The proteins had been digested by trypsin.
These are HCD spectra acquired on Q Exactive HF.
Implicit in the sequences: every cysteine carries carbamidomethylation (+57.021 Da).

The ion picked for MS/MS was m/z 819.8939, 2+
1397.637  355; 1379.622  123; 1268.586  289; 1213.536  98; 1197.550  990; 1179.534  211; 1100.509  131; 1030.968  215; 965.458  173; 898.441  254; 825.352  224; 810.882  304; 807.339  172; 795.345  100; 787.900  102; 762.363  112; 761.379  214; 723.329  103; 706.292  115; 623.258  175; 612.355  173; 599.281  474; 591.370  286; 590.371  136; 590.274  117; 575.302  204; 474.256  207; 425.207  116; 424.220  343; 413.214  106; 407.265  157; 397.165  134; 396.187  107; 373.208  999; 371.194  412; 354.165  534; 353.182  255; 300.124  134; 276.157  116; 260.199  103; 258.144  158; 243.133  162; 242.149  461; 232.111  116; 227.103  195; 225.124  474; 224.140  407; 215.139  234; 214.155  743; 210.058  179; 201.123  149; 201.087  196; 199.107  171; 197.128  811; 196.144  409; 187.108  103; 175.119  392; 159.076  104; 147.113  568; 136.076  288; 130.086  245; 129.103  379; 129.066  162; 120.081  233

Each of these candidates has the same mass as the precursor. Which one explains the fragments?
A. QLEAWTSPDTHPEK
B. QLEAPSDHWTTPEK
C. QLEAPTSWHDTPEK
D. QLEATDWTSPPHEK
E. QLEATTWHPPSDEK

Which one? B, QLEAPSDHWTTPEK. b and y ions matched in the spectrum: 9 for A, 14 for B, 11 for C, 9 for D and 8 for E.

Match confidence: 99%
Peak identities:
  147.113 y1
  276.157 y2
  373.208 y3
  474.256 y4
  575.302 y5
  761.379 y6
  898.441 y7
  1100.509 y9
  1197.550 y10
  599.281 y10^2
  1268.586 y11
  1397.637 y12
  242.149 b2
  371.194 b3
  129.103 y1-18
  130.086 y1-17
  258.144 y2-18
  1179.534 y10-18
  590.274 y10-18^2
  1379.622 y12-18
  224.140 b2-18
  225.124 b2-17
  353.182 b3-18
  354.165 b3-17
  424.220 b4-18
  425.207 b4-17
  723.329 b7-18
  214.155 a2
  810.882 precursor-18^2
  199.107 TP internal
  201.087 EA internal
  215.139 LE-28 internal
  227.103 PE internal
  243.133 LE internal
  623.258 PSDHW internal